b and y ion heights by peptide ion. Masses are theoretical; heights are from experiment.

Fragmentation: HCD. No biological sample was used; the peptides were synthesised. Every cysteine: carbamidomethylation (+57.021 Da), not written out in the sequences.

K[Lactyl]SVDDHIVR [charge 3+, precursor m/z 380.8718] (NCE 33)
<peaks>
(175.12 100) y1
(262.67 25) y4++
(274.19 44) y2
(320.18 21) y5++
(377.70 24) y6++
(387.27 61) y3
(427.23 11) y7++
(470.75 8) y8++
(502.25 8) b4
(524.33 43) y4
(639.36 21) y5
(754.38 70) y6
</peaks>

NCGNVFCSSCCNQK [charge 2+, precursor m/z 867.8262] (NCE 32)
<peaks>
(147.11 30) y1
(275.08 96) b2
(332.10 56) b3
(389.21 33) y3
(446.15 56) b4
(522.19 15) y8++
(545.21 42) b5
(549.24 11) y4
(709.28 29) y5
(796.31 48) y6
(852.31 15) b7
(883.34 58) y7
(1043.37 68) y8
(1190.44 100) y9
(1289.51 27) y10
(1403.55 11) y11
(1460.57 7) y12
</peaks>

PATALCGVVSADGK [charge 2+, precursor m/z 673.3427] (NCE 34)
<peaks>
(147.11 100) y1
(169.10 66) b2
(204.13 28) y2
(270.14 47) b3
(319.16 20) y3
(341.18 38) b4
(390.20 12) y4
(454.27 15) b5
(477.23 60) y5
(576.30 27) y6
(732.39 47) y8
(892.42 77) y9
(1005.50 50) y10
(1076.54 26) y11
(1177.59 37) y12
</peaks>

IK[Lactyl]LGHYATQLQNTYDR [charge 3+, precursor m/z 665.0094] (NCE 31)
<peaks>
(175.12 79) y1
(290.15 18) y2
(311.19 15) b5++
(314.21 49) b2
(392.72 16) b6++
(427.29 9) b3
(428.24 33) b7++
(453.21 18) y3
(478.76 15) b8++
(484.31 1) b4
(542.79 37) b9++
(554.26 54) y4
(569.78 1) y9++
(599.33 9) b10++
(605.30 1) y10++
(621.37 30) b5
(668.30 100) y5
(720.39 1) b12++
(755.36 10) y12++
(770.91 2) b13++
(783.87 13) y13++
(784.44 17) b6
(796.36 79) y6
(840.41 15) y14++
(852.44 1) b14++
(855.47 15) b7
(909.44 50) y7
(909.95 1) b15++
(940.47 15) y15++
(956.52 13) b8
(1037.50 17) y8
(1084.58 26) b9
(1138.55 16) y9
(1197.66 5) b10
(1209.59 11) y10
(1325.72 1) b11
(1372.65 8) y11
(1566.73 1) y13
</peaks>

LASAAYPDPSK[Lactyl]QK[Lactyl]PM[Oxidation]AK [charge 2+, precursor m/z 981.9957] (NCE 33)
<peaks>
(147.11 7) y1
(185.13 17) b2
(218.15 9) y2
(272.16 18) b3
(343.20 26) b4
(365.19 12) y3
(414.23 33) b5
(462.24 100) y4
(577.30 13) b6
(587.81 34) y9++
(645.32 4) y10++
(662.35 38) y5
(693.85 18) y11++
(775.38 7) y12++
(790.41 19) y6
(925.45 63) y16++
(990.53 7) y7
(1077.56 12) y8
(1174.61 99) y9
(1289.64 11) y10
(1386.69 95) y11
(1549.76 16) y12
</peaks>

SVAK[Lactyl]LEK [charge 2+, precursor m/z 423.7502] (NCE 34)
<peaks>
(147.11 13) y1
(187.11 26) b2
(258.14 16) b3
(276.16 16) y2
(295.18 1) y4++
(330.70 1) y5++
(380.23 1) y6++
(389.24 35) y3
(458.26 1) b4
(571.34 1) b5
(589.36 20) y4
(660.39 100) y5
(700.39 1) b6
(759.46 4) y6
</peaks>